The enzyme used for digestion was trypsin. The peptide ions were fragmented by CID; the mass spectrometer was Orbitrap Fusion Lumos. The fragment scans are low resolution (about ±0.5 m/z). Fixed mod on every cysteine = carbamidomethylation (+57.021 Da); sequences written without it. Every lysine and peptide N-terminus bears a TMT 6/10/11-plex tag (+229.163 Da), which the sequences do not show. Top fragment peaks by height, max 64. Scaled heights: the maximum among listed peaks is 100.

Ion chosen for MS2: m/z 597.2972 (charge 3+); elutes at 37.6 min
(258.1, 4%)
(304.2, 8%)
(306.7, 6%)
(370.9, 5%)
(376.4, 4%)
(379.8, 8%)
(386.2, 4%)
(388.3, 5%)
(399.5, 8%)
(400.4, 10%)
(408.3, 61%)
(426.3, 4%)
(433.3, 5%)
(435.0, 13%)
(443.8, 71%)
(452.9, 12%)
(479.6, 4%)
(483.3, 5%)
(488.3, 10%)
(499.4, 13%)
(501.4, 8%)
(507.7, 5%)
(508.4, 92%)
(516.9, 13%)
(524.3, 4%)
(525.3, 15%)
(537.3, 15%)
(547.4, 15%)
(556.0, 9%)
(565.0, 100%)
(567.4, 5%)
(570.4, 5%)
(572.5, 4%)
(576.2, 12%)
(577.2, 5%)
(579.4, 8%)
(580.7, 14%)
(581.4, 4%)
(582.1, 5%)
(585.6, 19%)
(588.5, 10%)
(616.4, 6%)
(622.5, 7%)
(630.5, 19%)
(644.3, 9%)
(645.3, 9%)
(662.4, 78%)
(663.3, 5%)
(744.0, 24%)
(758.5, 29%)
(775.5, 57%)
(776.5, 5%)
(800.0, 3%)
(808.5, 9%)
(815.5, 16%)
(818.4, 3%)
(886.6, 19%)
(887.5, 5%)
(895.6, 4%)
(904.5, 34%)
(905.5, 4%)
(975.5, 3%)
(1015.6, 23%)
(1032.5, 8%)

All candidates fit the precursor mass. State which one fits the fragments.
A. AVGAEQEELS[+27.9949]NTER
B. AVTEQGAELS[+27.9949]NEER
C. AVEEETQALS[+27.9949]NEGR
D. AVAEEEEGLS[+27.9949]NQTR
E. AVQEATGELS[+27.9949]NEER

The peptide is AVTEQGAELS[+27.9949]NEER (B).

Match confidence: very likely
Annotated peaks: 304.2 y2+, 388.3 y6++, 400.4 b2+, 408.3 b6++, 433.3 y3+, 435.0 b7-H2O++, 443.8 b7++, 452.9 y7++, 483.3 b3-H2O+, 488.3 y8++, 499.4 b8-H2O++, 501.4 b3+, 508.4 b8++, 516.9 y9++, 547.4 y4+, 556.0 b9-H2O++, 565.0 b9++, 580.7 y10++, 622.5 b10++, 630.5 b4+, 644.3 y5-H2O+, 662.4 y5+, 663.3 y5+ iso1, 744.0 b12++, 758.5 b5+, 775.5 y6+, 776.5 y6+ iso1, 808.5 b13++, 815.5 b6+, 886.6 b7+, 904.5 y7+, 905.5 y7+ iso1, 975.5 y8+, 1015.6 b8+, 1032.5 y9+